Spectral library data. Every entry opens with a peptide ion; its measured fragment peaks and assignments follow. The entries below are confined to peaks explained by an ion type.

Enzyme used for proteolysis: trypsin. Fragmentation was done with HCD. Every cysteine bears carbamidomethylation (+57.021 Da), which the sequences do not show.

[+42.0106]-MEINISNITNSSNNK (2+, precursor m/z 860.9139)
174.059 = 59 b1
303.102 = 100 b2
357.176 = 33 internal-EIN
416.185 = 43 b3
530.228 = 30 b4
531.249 = 15 y5-H2O
643.318 = 20 b5
663.310 = 20 y6
764.348 = 38 y7
991.477 = 29 y9
1078.517 = 76 y10
1191.604 = 17 y11
1288.618 = 17 y12-NH3
1305.627 = 20 y12
Estimated probability: 99%

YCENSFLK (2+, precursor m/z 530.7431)
120.081 = 8 F immonium
129.103 = 20 y1-H2O
130.086 = 12 y1-NH3
133.043 = 7 C(cam) immonium
136.076 = 100 Y immonium
147.113 = 20 y1
260.198 = 6 y2
608.345 = 4 y5
737.382 = 12 y6
897.416 = 16 y7
Estimated probability: 99%

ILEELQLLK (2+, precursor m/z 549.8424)
129.102 = 66 y1-H2O
130.085 = 49 y1-NH3
147.113 = 100 y1
199.181 = 88 a2
227.176 = 34 b2
743.469 = 20 y6
872.515 = 70 y7
985.596 = 40 y8
Estimated probability: 99%

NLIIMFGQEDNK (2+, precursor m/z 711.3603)
200.140 = 100 a2
228.134 = 76 b2
261.158 = 13 y2
341.220 = 68 b3
376.181 = 15 y3
690.313 = 20 y6
837.374 = 40 y7
968.415 = 39 y8
1081.492 = 48 y9
1194.594 = 19 y10
Estimated probability: 99%

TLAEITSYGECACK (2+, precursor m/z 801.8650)
187.144 = 100 a2
215.140 = 67 b2
286.177 = 32 b3
307.144 = 57 y2
397.210 = 19 b4-H2O
415.218 = 33 b4
538.211 = 22 y4
724.280 = 42 y6
887.330 = 22 y7
974.371 = 44 y8
1075.420 = 72 y9
1188.488 = 36 y10
Estimated probability: 99%